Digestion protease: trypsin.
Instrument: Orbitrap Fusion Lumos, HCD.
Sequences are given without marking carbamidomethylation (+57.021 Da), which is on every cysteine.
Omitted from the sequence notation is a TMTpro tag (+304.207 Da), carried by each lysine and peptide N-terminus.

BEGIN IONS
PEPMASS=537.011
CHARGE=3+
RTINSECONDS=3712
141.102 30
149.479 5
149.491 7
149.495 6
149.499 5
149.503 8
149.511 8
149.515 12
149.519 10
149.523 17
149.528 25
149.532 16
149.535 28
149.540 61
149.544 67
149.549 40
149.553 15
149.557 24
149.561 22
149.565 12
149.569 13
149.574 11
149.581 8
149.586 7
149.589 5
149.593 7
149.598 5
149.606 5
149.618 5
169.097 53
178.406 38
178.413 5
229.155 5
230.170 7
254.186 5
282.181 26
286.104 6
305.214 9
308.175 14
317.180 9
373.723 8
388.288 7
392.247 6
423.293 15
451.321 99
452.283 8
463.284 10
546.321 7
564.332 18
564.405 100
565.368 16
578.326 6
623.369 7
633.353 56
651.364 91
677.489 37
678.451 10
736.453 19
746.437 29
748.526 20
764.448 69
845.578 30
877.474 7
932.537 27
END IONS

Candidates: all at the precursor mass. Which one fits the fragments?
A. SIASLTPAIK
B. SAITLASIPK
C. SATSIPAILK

Select C (SATSIPAILK).

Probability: 0.99
Fragment annotation: internal PA-CO at 141.102, internal PA at 169.097, internal IPA at 282.181, cleaved tag at 305.214, b1 at 392.247, y5^2 at 423.293, y1 at 451.321, b2 at 463.284, b3-H2O at 546.321, b3 at 564.332, y2 at 564.405, y8-NH3^2 at 565.368, a4 at 623.369, b4-H2O at 633.353, b4 at 651.364, y3 at 677.489, a5 at 736.453, b5-H2O at 746.437, y4 at 748.526, b5 at 764.448, y5 at 845.578, b7 at 932.537